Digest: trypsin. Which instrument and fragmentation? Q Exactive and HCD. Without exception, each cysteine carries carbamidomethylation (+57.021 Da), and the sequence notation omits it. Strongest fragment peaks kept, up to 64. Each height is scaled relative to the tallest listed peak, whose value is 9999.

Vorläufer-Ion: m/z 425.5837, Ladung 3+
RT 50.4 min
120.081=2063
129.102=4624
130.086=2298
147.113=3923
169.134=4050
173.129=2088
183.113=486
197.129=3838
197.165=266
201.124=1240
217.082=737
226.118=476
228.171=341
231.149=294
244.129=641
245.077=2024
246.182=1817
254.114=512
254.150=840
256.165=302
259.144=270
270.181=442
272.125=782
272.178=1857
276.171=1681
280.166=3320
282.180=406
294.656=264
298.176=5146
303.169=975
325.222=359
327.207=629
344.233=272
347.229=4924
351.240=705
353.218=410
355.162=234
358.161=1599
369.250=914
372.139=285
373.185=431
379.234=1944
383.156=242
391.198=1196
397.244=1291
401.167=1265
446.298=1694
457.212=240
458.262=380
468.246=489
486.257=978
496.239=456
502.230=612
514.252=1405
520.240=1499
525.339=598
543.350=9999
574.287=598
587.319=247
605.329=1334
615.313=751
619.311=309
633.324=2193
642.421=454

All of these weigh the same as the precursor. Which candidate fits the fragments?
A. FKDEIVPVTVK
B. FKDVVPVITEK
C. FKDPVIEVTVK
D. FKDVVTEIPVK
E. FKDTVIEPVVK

Select A (FKDEIVPVTVK).

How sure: secure, 99%
Fragment ions: 147.113 (y1) | 246.182 (y2) | 347.229 (y3) | 446.298 (y4) | 543.350 (y5) | 272.178 (y5²⁺) | 642.421 (y6) | 276.171 (b2) | 391.198 (b3) | 520.240 (b4) | 633.324 (b5) | 129.102 (y1-H2O) | 130.086 (y1-NH3) | 228.171 (y2-H2O) | 525.339 (y5-H2O) | 369.250 (y7-H2O²⁺) | 259.144 (b2-NH3) | 373.185 (b3-H2O) | 502.230 (b4-H2O) | 615.313 (b5-H2O) | 605.329 (a5) | 169.134 (int. VP-CO) | 173.129 (int. VT-CO) | 183.113 (int. VT-H2O) | 197.129 (int. VP) | 201.124 (int. VT) | 217.082 (int. DE-CO) | 244.129 (int. KD) | 245.077 (int. DE) | 280.166 (int. PVT-H2O) | 298.176 (int. PVT) | 358.161 (int. DEI) | 397.244 (int. VPVT) | 486.257 (int. KDEI) | 120.081 (imm F)